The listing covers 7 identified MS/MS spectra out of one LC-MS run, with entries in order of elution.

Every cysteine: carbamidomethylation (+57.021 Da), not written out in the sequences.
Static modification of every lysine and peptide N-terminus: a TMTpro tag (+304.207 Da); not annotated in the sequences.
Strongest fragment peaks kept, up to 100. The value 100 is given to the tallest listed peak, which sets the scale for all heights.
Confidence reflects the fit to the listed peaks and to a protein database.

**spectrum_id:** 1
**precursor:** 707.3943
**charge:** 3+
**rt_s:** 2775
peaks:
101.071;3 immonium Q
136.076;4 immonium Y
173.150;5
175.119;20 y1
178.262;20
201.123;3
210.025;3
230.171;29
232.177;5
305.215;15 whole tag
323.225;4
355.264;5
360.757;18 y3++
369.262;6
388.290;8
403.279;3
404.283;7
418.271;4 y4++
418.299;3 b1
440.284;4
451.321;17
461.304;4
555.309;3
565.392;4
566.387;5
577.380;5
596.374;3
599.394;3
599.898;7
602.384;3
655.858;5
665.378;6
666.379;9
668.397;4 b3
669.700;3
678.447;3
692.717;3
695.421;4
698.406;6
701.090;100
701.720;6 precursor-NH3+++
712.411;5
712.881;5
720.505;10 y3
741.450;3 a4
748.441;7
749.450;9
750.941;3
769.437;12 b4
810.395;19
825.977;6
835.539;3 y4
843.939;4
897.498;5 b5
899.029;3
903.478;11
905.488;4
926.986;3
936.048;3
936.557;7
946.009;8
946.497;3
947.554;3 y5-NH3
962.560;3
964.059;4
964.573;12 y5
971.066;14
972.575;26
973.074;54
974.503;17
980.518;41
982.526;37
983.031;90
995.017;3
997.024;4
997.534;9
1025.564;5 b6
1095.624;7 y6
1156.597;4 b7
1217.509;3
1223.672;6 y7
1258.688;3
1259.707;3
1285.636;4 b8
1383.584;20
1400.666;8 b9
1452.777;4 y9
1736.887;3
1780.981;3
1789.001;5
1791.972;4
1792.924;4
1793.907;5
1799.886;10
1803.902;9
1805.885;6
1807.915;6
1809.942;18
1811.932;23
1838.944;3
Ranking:
1. LSYTQQMEDLKR (confidence 90%)
Modified residues: only the fixed ones
Elemental formula: C80[13C]14H156N20[15N]4O28S
Monoisotopic mass: 2119.1593 Da
Mass error: +0.8 ppm
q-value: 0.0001
Protein match: Myosin-6 (Myh6, Q02566)
Protein positions: 1308-1319

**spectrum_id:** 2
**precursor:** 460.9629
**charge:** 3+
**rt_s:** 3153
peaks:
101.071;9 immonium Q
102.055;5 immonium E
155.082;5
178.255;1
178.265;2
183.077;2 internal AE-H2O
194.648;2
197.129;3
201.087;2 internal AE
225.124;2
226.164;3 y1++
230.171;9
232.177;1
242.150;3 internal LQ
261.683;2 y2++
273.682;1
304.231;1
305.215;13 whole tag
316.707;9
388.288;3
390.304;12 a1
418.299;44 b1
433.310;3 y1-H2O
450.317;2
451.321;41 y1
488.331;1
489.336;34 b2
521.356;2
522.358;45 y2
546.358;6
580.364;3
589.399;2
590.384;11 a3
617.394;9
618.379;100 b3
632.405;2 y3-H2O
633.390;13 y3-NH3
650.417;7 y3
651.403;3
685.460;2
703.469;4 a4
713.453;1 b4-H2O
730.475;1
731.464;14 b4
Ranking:
1. LAELQAK (confidence 99%)
Modified residues: only the fixed ones
Elemental formula: C50[13C]14H111N11[15N]4O17
Monoisotopic mass: 1379.8633 Da
Mass error: +2.5 ppm
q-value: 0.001
Protein match: Programmed cell death protein 5 (Pdcd5, P56812)
Protein positions: 14-20

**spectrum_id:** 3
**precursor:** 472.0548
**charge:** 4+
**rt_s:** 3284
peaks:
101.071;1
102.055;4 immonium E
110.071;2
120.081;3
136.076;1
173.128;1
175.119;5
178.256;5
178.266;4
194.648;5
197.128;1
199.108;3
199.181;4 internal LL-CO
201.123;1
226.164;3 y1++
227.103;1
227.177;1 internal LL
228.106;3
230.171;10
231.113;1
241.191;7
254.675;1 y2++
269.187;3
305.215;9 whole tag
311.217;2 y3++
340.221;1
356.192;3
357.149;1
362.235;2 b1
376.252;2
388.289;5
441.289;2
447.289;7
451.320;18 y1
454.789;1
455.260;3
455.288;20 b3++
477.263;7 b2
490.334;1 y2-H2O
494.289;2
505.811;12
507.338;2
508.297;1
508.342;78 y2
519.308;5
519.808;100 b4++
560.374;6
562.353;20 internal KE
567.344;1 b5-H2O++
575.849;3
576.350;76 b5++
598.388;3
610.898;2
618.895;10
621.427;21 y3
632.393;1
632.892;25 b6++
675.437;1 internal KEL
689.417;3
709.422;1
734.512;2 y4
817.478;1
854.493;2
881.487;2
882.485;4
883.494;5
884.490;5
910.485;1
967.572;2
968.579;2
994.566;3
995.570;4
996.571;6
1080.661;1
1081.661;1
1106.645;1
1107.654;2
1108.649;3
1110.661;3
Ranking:
1. GDKELLIGK (confidence 99%)
Modified residues: only the fixed ones
Elemental formula: C67[13C]21H152N14[15N]6O23
Monoisotopic mass: 1884.1866 Da
Mass error: +1.9 ppm
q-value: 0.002

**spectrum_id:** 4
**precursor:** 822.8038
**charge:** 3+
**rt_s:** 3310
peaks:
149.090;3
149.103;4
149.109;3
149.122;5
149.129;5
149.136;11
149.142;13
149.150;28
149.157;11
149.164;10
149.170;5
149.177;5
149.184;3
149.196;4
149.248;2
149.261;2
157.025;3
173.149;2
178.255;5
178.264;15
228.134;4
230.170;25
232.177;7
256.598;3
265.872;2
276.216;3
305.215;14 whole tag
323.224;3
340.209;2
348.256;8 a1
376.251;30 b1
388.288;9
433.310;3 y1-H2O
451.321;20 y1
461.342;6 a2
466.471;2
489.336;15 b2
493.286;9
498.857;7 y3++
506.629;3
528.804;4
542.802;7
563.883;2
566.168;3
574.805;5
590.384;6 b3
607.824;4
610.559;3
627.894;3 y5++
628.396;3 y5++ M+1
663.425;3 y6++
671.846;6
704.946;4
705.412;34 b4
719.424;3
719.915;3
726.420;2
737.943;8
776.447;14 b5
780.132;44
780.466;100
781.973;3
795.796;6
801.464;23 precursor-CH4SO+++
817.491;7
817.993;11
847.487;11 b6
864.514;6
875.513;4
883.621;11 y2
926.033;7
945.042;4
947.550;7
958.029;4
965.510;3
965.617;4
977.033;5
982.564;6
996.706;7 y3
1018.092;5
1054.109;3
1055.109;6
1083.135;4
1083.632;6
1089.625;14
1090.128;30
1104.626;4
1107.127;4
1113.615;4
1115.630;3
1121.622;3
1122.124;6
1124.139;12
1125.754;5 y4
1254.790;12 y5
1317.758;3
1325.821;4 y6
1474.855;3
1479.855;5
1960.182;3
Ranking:
1. AITDAAM[Oxidation]M[Oxidation]AEELKK (confidence 90%)
Modified residues: oxidation on M7 and oxidation on M8
Elemental formula: C88[13C]21H187N19[15N]6O33S2
Monoisotopic mass: 2465.3691 Da
Mass error: +8.3 ppm
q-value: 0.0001

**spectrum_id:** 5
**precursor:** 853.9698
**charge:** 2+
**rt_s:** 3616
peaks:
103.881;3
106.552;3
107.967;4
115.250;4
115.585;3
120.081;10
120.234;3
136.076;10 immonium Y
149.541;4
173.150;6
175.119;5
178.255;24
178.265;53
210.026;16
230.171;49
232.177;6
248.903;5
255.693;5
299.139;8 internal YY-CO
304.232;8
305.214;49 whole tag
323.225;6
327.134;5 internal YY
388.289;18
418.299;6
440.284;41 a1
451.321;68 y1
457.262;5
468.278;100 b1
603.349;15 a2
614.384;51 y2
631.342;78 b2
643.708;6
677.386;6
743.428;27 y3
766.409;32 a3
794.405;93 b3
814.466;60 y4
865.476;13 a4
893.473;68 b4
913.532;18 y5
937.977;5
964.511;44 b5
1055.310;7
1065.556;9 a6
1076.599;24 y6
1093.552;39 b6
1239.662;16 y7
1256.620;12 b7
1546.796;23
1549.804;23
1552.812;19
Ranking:
1. YYYVAEYK (confidence 99%)
Modified residues: only the fixed ones
Elemental formula: C71[13C]14H121N11[15N]4O21
Monoisotopic mass: 1705.9213 Da
Mass error: +2.2 ppm
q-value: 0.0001
Protein match: NADH dehydrogenase [ubiquinone] 1 alpha subcomplex assembly factor 2 (Ndufaf2, Q59J78)
Protein positions: 32-39

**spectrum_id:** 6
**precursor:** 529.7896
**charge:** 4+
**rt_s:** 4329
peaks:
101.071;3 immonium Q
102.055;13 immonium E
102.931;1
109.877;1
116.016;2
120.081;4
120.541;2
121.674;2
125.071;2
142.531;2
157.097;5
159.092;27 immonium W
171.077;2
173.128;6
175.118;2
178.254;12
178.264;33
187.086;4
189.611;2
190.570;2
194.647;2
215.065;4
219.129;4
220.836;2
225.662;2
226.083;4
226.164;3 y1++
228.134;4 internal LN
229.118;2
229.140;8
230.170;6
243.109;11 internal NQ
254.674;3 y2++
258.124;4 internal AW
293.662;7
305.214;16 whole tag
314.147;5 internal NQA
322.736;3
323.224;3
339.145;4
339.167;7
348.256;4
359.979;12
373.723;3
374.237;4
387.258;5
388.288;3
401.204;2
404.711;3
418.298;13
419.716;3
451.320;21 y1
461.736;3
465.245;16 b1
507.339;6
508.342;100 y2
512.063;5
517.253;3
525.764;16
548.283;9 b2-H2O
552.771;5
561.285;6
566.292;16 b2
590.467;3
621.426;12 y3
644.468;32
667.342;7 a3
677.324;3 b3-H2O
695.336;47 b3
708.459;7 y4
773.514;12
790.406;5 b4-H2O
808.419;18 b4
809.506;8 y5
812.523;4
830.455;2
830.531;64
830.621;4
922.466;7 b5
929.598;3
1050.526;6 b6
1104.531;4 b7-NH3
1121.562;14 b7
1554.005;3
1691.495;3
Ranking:
1. CTELNQAWTSLGK (confidence 99%)
Modified residues: only the fixed ones
Elemental formula: C80[13C]14H152N20[15N]4O28S
Monoisotopic mass: 2115.1280 Da
Mass error: +0.6 ppm
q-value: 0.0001
Protein match: Spectrin alpha chain, non-erythrocytic 1 (Sptan1, P16546)
Protein positions: 1314-1326

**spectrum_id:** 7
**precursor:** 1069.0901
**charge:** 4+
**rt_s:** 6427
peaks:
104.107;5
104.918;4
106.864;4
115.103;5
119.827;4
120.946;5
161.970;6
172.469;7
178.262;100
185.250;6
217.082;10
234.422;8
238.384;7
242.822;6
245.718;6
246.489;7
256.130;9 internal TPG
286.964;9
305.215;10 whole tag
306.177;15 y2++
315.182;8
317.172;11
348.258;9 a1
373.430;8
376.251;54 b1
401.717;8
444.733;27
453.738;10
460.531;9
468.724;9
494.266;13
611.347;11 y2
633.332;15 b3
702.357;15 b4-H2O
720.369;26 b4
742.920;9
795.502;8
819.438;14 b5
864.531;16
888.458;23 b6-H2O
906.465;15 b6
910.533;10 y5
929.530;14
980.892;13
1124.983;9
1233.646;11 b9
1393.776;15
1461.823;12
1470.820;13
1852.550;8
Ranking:
1. APCSVSVLDTPGPPINFVFEDIRKDSVLCK (confidence 90%)
Modified residues: only the fixed ones
Elemental formula: C173[13C]21H313N41[15N]6O55S2
Monoisotopic mass: 4272.3108 Da
Mass error: +4.8 ppm
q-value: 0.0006
Protein match: Titin (Ttn, A2ASS6)
Protein positions: 16581-16610

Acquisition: Organism(s): Mus musculus. Conditions of this sample: material: heart. Protease for the digest: trypsin. The spectra come from Orbitrap Fusion Lumos, and fragmentation was by HCD.